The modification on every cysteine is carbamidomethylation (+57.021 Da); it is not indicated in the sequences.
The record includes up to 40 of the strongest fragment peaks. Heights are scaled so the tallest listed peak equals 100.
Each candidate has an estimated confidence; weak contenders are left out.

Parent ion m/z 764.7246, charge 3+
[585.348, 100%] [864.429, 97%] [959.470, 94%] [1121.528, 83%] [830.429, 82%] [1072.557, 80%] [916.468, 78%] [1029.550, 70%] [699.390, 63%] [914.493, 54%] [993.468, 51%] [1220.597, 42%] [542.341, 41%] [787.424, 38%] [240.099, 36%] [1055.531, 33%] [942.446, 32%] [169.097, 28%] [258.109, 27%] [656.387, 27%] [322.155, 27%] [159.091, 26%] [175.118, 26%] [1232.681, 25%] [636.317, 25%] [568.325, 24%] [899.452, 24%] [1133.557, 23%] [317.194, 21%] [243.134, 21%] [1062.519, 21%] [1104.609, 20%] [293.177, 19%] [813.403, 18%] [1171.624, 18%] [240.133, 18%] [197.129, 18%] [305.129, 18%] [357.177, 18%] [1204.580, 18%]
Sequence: KCVTFEVEQVIEMNPK[Carbamyl]AAR 90%
Molecular formula: C98H162N28O31S2
Precursor error: +5.1 ppm
Bonds covered: 11 of 18
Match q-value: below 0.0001
Neutral mass: 2291.152 Da
Order not shown by the fragments: K1-F5, E6-V7, P15-K16
Peak identities: 175.118 is y(1) | 317.194 is y(3) | 585.348 is y(5) | 293.177 is y(5)^2 | 699.390 is y(6) | 830.429 is y(7) | 959.470 is y(8) | 1072.557 is y(9) | 1171.624 is y(10) | 636.317 is b(5) | 864.429 is b(7) | 993.468 is b(8) | 1121.528 is b(9) | 1220.597 is b(10) | 568.325 is y(5)-NH3 | 813.403 is y(7)-NH3 | 942.446 is y(8)-NH3 | 1055.531 is y(9)-NH3 | 240.099 is internal-EQ-H2O | 243.134 is internal-IE | 258.109 is internal-EQ | 357.177 is internal-VEQ

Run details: In terms of species, the sample is from Dreissena polymorpha. enzyme=trypsin. Source instrument: Q Exactive HF.